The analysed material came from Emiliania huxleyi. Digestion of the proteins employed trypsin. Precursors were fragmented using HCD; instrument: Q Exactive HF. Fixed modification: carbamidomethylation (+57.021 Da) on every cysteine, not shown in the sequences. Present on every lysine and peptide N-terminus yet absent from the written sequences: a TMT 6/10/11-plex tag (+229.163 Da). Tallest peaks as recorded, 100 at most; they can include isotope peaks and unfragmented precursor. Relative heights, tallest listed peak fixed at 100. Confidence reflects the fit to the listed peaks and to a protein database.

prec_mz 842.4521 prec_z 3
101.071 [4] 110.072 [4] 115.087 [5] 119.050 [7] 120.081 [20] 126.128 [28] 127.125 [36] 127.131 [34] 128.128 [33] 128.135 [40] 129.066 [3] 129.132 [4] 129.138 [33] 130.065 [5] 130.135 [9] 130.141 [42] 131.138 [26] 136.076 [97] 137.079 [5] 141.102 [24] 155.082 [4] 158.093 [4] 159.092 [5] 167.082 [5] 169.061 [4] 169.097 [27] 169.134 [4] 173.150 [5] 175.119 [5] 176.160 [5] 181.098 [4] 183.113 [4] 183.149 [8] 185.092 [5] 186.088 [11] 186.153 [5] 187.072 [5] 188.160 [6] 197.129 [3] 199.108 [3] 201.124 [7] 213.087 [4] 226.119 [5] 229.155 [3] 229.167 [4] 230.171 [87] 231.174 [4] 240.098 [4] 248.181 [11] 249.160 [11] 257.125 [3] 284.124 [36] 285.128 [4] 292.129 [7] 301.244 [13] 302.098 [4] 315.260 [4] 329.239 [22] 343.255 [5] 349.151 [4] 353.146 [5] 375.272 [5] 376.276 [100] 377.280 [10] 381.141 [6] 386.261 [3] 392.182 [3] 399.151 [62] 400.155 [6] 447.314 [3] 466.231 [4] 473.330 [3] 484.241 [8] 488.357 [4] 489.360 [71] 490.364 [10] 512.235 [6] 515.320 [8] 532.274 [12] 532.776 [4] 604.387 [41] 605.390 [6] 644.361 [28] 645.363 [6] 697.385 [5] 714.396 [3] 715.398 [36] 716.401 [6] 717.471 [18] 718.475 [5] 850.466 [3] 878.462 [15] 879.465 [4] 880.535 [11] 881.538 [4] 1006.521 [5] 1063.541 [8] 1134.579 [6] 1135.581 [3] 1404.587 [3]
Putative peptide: VWEAYQGAPADDLYLDLK
Confidence: 99%
Chemical formula: C112[13C]8H179N23[15N]2O34
Bonds covered: 13 of 17
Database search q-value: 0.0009
Observed mass: 2524.334 Da
Order not fixed by the main ion series: P9-L13
Peak annotations: Imm-Q = 101.071, tag reporter = 126.128, tag reporter = 127.125, tag reporter = 127.131, tag reporter = 128.128, tag reporter = 128.135, int. GA = 129.066, tag reporter = 129.132, tag reporter = 129.138, tag reporter = 130.135, tag reporter = 130.141, tag reporter = 131.138, Imm-Y = 136.076, Imm-Y 13C = 137.079, int. AP-CO = 141.102, int. QG-CO = 158.093, Imm-W = 159.092, int. AP = 169.097, int. QG = 186.088, int. AD = 187.072, int. GAP = 226.119, intact tag = 230.171, intact tag 13C = 231.174, int. QGA = 257.125, int. PAD = 284.124, int. PAD 13C = 285.128, int. YQ = 292.129, a1 = 301.244, int. ADD = 302.098, b1 = 329.239, int. YQG = 349.151, y1 = 376.276, y1 13C = 377.280, int. DLY = 392.182, int. PADD = 399.151, int. PADD 13C = 400.155, y2 = 489.360, y2 13C = 490.364, int. PADDL = 512.235, b2 = 515.320, y3 = 604.387, y3 13C = 605.390, b3 = 644.361, b3 13C = 645.363, b4-H2O = 697.385, b4 = 715.398, b4 13C = 716.401, y4 = 717.471, y4 13C = 718.475, a5 = 850.466, b5 = 878.462, b5 13C = 879.465, y5 = 880.535, y5 13C = 881.538, b6 = 1006.521, b7 = 1063.541, b8 = 1134.579, b8 13C = 1135.581